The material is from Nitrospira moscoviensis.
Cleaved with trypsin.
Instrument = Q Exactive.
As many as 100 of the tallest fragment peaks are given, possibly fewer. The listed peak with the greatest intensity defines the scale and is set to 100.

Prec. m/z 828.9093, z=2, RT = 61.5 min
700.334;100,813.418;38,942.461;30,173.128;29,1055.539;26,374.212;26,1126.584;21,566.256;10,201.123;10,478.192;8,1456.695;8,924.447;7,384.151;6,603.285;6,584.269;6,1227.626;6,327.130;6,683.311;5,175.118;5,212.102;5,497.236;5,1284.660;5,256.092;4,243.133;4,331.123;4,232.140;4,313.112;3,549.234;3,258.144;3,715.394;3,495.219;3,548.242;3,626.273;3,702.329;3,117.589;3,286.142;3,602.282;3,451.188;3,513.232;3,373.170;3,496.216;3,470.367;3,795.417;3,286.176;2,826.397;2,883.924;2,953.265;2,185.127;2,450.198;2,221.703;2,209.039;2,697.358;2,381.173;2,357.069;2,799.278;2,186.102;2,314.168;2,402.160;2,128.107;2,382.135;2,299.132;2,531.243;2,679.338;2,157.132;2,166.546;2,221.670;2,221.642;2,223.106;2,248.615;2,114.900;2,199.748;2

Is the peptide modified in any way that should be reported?
No modification to report.

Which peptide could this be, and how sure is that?
SIGDGTALELPGGDAAGR
Estimated confidence: 0.99

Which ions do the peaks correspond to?
175.118 is y(1) | 232.140 is y(2) | 374.212 is y(4) | 603.285 is y(7) | 700.334 is y(8) | 813.418 is y(9) | 942.461 is y(10) | 1055.539 is y(11) | 1126.584 is y(12) | 1227.626 is y(13) | 1284.660 is y(14) | 1456.695 is y(16) | 201.123 is b(2) | 258.144 is b(3) | 373.170 is b(4) | 531.243 is b(6) | 602.282 is b(7) | 683.311 is y(8)-NH3 | 795.417 is y(9)-H2O | 924.447 is y(10)-H2O | 513.232 is b(6)-H2O | 584.269 is b(7)-H2O | 826.397 is b(9)-H2O | 173.128 is a(2) | 157.132 is AL-CO internal | 185.127 is AL internal | 212.102 is PGG internal | 243.133 is LE internal | 286.176 is TAL internal | 314.168 is ALE internal | 327.130 is PGGD internal | 331.123 is GDGT internal

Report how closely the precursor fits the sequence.
Computed m/z 828.9130, giving -4.5 ppm error.

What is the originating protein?
Uncharacterized protein (NITMOv2_3826, A0A0K2GGX9), residues 133 to 150.

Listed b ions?
b2, b3, b4, b6 and b7.